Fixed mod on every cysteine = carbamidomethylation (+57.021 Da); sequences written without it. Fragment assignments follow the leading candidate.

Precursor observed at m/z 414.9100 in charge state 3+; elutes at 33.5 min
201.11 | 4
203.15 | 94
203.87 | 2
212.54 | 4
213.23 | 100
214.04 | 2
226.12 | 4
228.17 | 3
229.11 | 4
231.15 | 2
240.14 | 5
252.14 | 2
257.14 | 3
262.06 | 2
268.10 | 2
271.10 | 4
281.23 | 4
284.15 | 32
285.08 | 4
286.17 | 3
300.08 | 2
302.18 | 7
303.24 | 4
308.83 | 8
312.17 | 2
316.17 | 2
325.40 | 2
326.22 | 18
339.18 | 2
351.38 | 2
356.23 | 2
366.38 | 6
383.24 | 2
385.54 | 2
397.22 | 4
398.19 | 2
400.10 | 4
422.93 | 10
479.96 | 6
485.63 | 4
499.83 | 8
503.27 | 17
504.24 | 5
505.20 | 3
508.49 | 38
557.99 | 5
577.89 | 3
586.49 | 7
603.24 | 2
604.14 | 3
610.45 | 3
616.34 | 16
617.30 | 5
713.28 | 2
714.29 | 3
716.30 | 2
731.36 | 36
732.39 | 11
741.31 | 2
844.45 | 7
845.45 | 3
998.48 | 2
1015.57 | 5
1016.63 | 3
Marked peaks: 228.17 [b3], 308.83 [y5²⁺], 422.93 [y7²⁺], 503.27 [y4], 504.24 [y4 isotope], 508.49 [y9²⁺], 616.34 [y5], 617.30 [y5 isotope], 731.36 [y6], 732.39 [y6 isotope], 844.45 [y7], 845.45 [y7 isotope], 1015.57 [y9], 1016.63 [y9 isotope]
Best match: AGVGNIDLSIKR [confident]
Modified residues: none
Formula: C53H95N17O17
Monoisotopic mass: 1241.7092 Da
Precursor error: -0.8 ppm
Share of listed intensity explained: 30%
Protein: Carboxy-terminal processing protease CtpA (ctpA, O34666)
Protein positions: 174-185

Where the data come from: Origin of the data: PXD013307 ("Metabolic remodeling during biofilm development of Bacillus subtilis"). The sample originates from Bacillus subtilis subsp. subtilis NCIB 3610 = ATCC 6051 = DSM 10. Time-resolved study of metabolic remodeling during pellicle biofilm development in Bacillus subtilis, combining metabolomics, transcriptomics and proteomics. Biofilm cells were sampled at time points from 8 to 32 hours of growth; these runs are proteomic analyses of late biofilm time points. Sample details: strain: NCIB 3610; material: pellicle biofilm cells; time: 28 h. Proteolytic enzyme: trypsin. Tandem mass spectra were obtained by HCD. Fragments were measured at unit resolution, so match them within 0.5 m/z.